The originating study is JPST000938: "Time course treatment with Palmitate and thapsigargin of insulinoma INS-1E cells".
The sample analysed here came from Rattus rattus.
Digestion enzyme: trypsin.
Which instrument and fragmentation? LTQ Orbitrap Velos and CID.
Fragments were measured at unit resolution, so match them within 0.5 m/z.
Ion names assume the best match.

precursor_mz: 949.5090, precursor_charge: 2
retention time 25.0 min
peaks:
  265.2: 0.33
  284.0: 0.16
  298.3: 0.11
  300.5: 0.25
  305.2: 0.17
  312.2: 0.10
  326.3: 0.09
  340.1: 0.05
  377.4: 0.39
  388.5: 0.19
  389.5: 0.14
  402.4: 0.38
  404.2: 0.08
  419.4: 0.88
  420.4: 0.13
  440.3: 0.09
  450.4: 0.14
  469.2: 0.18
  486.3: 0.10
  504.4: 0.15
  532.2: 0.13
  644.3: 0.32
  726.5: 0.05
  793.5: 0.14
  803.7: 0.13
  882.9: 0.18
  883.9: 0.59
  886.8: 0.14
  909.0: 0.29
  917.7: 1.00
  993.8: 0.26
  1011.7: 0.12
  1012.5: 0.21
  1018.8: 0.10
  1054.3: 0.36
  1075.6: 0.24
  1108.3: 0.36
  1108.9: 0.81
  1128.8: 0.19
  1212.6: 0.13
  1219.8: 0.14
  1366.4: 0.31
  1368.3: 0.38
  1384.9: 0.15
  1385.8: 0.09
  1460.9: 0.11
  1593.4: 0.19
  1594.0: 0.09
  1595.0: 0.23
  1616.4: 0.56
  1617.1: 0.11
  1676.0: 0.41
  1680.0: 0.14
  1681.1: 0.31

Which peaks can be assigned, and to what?
883.9	y2
1011.7	y3
1108.9	y4
1594.0	y8
305.2	b2
419.4	b3
532.2	b4
993.8	y3-H2O
1219.8	y5-H2O
402.4	b3-NH3
644.3	b5-NH3
504.4	a4
420.4	b3 iso1

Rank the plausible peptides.
[Acetyl]-M[Oxidation]DNIEEPQK[iTRAQ8plex]K[iTRAQ8plex], probability 0.99

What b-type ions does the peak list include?
b2, b3 and b4.

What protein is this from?
Activating transcription factor 7 interacting protein (Atf7ip, A0A8I5ZNS2, Rattus norvegicus), residues 9 to 18.

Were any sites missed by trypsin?
The enzyme failed to cut after K9, giving a count of 1.

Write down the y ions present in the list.
y2, y3, y4 and y8.